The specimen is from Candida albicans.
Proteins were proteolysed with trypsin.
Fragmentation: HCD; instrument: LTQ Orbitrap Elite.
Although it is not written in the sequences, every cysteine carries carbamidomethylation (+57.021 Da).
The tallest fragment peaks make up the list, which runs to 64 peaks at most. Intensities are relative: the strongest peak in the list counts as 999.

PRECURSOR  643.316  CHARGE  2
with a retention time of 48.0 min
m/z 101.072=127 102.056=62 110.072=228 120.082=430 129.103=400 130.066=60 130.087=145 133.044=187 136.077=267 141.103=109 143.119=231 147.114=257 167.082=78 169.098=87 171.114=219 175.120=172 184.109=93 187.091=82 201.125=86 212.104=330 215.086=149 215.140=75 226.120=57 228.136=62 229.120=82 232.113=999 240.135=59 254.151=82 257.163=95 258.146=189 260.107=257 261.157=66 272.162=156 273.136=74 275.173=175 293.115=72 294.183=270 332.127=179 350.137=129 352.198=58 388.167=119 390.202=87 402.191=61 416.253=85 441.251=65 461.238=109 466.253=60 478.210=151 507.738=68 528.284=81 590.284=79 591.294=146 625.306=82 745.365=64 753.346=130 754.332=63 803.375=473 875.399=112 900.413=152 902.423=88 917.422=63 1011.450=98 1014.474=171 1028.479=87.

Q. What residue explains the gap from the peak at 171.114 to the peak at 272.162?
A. Between the peaks lies a gap of 101.048, matching threonine (T), for which the residue mass is 101.048.

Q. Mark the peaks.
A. y1 +K (147.114), y2 +N (261.157), y4 +GC (478.210), y5 +I (591.294), y7 +PD (803.375), y7^2+ (402.191), y8 +N (917.422), y9 +P (1014.474), y9^2+ (507.738), b2 +GL (171.114), b3 +T (272.162), y1-18 (129.103), y1-17 (130.087), b3-18 (254.151), a2 (143.119), immonium C(cam) (133.044)

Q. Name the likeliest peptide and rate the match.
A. GLTPNPDIGCNK 99%

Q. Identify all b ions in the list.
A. b2 and b3.